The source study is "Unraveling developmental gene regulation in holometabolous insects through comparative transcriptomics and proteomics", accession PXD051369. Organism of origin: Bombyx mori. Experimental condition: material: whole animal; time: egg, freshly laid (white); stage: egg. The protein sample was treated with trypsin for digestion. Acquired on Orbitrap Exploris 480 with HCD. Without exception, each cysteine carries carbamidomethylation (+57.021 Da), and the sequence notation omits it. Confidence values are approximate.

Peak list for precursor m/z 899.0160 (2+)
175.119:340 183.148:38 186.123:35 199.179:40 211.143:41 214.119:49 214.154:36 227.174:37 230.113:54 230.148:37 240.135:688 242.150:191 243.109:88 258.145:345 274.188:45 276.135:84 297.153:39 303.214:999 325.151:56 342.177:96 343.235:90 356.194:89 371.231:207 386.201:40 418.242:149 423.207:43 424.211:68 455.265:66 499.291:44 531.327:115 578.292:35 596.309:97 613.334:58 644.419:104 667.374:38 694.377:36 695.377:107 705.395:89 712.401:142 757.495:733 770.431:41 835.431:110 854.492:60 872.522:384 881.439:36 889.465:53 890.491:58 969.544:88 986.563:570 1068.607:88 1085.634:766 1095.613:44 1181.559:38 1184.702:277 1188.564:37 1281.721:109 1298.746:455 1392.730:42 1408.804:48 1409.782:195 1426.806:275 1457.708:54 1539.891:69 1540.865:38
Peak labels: 175.119 y1 +R; 303.214 y2 +K; 418.242 y3 +D; 531.327 y4 +I; 757.495 y6 +LI; 872.522 y7 +N[+0.9840]; 986.563 y8 +N; 1085.634 y9 +V; 1184.702 y10 +V; 1298.746 y11 +N; 1426.806 y12 +Q; 1539.891 y13 +I; 258.145 b3 +GSI; 371.231 b4 +I; 499.291 b5 +Q; 613.334 b6 +N; 712.401 b7 +V; 969.544 y8-NH3; 1068.607 y9-NH3; 1281.721 y11-NH3; 1408.804 y12-H2O; 1409.782 y12-NH3; 705.395 y12-NH3²⁺; 240.135 b3-H2O; 596.309 b6-NH3; 695.377 b7-NH3; 230.148 a3; 343.235 a4; 186.123 int(NV-CO); 199.179 int(II-CO); 214.119 int(NV); 214.154 int(IQ-CO); 227.174 int(II); 242.150 int(IQ); 243.109 int(QN); 342.177 int(QNV); 356.194 int(IQN); 455.265 int(IQNV)
Proposed peptide: GSIIQNVVNN[+0.9840]LIIDKR
Est. probability: 99%
Other candidates: none
Modified residues: deamidation on N10
Calculated mass: 1796.0156 Da
Precursor error: +1.0 ppm
Share of listed intensity explained: 86%
Bond coverage: 12 of 15
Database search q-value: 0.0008
Residues whose order the peaks leave open: G1-I3